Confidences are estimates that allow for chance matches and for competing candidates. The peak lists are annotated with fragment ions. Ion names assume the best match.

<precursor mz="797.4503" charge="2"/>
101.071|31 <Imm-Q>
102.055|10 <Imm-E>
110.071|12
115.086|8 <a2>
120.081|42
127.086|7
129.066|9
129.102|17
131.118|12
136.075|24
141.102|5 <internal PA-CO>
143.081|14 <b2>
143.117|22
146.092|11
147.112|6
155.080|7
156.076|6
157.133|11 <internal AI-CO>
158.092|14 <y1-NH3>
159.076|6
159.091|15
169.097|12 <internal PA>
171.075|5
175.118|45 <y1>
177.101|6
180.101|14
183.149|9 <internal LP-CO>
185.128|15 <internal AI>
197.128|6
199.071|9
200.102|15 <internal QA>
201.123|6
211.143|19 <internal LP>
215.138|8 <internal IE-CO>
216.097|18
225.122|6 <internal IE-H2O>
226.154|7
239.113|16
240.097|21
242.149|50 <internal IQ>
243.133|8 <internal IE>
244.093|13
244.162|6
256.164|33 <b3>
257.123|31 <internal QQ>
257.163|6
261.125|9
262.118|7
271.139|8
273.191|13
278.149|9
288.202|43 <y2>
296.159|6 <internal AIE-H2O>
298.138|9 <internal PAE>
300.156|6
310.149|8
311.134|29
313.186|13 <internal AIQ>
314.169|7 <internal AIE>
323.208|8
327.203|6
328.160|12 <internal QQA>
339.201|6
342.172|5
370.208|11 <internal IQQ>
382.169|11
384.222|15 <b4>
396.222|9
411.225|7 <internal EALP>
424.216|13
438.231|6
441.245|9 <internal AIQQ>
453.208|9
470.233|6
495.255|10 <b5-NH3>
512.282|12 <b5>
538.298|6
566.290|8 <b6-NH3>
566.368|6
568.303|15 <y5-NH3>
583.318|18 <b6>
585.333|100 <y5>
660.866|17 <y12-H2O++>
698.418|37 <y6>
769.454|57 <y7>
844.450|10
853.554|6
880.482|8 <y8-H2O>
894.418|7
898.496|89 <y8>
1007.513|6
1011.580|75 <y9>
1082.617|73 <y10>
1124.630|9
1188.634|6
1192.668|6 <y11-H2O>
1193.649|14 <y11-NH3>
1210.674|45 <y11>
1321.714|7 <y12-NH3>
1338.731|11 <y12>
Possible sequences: {"AAIQQAIEALPAELR": "99%"}
PTMs: none; Formula: C70H120N20O22; Calculated mass: 1592.8886 Da; Mass error: -1.6 ppm; Stretches of unproven order: P11-E13

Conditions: Proteins were digested with trypsin. Precursors were fragmented using HCD; instrument: Q Exactive HF.